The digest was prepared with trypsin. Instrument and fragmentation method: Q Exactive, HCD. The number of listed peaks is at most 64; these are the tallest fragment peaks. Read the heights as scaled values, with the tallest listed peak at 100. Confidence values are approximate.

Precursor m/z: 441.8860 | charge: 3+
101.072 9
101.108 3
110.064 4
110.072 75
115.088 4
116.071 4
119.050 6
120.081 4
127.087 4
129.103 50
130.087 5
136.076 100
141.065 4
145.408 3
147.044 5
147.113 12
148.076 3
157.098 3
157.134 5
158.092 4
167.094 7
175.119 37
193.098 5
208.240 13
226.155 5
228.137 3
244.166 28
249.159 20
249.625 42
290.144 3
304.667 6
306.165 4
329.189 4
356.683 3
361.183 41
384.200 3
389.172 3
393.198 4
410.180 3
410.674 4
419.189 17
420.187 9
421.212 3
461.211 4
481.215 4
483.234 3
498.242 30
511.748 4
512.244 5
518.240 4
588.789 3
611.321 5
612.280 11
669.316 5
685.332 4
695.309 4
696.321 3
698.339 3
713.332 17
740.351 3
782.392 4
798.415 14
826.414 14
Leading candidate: YRYETLHADR
Match confidence: 0.99
Modifications: none; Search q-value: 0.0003; Measured neutral mass: 1322.636 Da; Order taken from the database: Y1-Y3
Fragment matches: Imm-H (110.072), Imm-Y (136.076), y1-NH3 (158.092), y1 (175.119), y4^2 (249.625), y2 (290.144), y5^2 (306.165), y3 (361.183), y7^2 (421.212), y4-NH3 (481.215), b3 (483.234), y4 (498.242), y5 (611.321), b4 (612.280), a5 (685.332), b5-H2O (695.309), b5 (713.332), a6 (798.415), b6 (826.414)